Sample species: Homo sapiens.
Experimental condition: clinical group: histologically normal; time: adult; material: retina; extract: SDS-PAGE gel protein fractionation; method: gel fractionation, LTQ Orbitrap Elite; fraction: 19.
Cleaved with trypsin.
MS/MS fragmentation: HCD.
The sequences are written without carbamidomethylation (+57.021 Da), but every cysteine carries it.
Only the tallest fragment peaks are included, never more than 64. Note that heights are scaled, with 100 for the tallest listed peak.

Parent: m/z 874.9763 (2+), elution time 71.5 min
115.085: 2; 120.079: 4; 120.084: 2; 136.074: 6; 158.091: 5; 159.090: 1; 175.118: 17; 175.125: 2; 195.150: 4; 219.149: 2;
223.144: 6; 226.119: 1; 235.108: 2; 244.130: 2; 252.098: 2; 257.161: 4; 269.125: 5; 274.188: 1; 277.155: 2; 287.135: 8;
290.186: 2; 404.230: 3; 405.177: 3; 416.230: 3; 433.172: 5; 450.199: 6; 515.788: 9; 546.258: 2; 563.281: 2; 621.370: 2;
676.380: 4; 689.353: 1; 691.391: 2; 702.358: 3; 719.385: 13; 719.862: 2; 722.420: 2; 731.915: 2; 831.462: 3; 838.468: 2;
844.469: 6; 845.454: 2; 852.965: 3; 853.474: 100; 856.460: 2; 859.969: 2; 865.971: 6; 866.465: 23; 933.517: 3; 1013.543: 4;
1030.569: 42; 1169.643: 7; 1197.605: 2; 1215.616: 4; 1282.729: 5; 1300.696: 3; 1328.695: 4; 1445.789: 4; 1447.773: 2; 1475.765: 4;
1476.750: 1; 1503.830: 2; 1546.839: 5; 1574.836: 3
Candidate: [+43.0058]-SRYLRPPNTSLFVR - 90%
PTMs: carbamylation on the N-terminus; Molecular formula: C78H125N25O21; Calculated mass: 1747.9482 Da; Bond coverage: 9 of 13; Protein match: Serine/arginine-rich splicing factor 10 (SRSF10, O75494); Protein positions: 2-15; Residues whose order the peaks leave open: S1-R2, Y3-R5, P7-N8
Peaks accounted for: imm(F) (120.079) | imm(Y) (136.074) | y1-NH3 (158.091) | y1 (175.118) | y2-NH3 (257.161) | y2 (274.188) | int(YL) (277.155) | y3-NH3 (404.230) | y9 2+ (515.788) | b4-NH3 (546.258) | y5 (621.370) | b5-NH3 (702.358) | b5 (719.385) | y6 (722.420) | y12 2+ (731.915) | precursor-H2O 2+ (865.971) | precursor-NH3 2+ (866.465) | y8 (933.517) | y9-NH3 (1013.543) | y9 (1030.569) | y10-NH3 (1169.643) | b10-H2O (1197.605) | b10 (1215.616) | y11-NH3 (1282.729) | b11 (1328.695) | y12-NH3 (1445.789) | a12 (1447.773) | b12 (1475.765) | a13 (1546.839) | b13 (1574.836)